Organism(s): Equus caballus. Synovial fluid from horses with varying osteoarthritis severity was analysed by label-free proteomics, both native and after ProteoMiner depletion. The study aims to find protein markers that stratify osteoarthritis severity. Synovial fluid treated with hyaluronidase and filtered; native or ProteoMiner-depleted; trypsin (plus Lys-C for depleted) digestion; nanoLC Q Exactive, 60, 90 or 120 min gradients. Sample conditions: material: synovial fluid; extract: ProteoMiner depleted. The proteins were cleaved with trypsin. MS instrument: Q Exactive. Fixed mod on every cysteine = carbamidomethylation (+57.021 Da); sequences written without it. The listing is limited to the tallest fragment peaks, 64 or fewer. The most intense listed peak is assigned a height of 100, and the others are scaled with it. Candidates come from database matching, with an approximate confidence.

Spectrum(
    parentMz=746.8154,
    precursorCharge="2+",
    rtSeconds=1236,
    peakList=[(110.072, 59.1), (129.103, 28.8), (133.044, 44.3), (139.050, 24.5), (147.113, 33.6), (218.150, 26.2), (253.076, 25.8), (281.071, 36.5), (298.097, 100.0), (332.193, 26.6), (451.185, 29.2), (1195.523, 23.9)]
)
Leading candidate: CHSEDSTACLNAK, probability 0.90
Formula: C57H93N19O24S2
Share of listed intensity explained: 75%
Bond coverage: 4 of 12
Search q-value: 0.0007
Protein: Vitamin D-binding protein (GC, F6T0P6)
Position in protein: 390-402
Organism: Equus caballus
Specificity: one end was not made by the enzyme
Stretches of unproven order: C1-H2, S3-L10
Fragment assignments: b2 = 298.097, H immonium = 110.072, a1 = 133.044, y1 = 147.113, y1-H2O = 129.103, y3 = 332.193, y2 = 218.150, y11 = 1195.523